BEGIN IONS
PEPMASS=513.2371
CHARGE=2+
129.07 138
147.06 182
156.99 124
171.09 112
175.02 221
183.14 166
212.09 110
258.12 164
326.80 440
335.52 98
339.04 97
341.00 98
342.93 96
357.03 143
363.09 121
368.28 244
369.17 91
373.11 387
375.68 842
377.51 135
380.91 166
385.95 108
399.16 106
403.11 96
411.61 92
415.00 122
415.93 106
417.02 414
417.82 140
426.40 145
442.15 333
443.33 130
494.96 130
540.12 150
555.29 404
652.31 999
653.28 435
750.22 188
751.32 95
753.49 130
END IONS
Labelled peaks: y_1 175.02, y_3 373.11, b_1 171.09, b_4 540.12, b_6 750.22, b_6++ 375.68, y_1-H2O 156.99, b_4-H3PO4 442.15, b_5-H3PO4 555.29, b_6-H3PO4 652.31, b_6-H3PO4++ 326.80, a_2 or y_2-H2O 258.12, b_4-H3PO4 13C 443.33, b_6 13C 751.32
Proposed sequence: [+42.0106]-KDS[+79.9663]SLPTR (prob. 50%); [+42.0106]-KDSSLPT[+79.9663]R (prob. 20%); K[+42.0106]DSS[+79.9663]LPTR (prob. 5%)
The fragments leave the site open.
Observed mass: 1024.460 Da

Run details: The specimen is from Mus musculus. Recorded for this sample: material: endothelial cells; extract: phosphopeptide enrichment, Fe-NTA. Mass spectrometer used: Orbitrap Fusion Lumos. Fragment masses are of low resolution, good to about 0.5 m/z.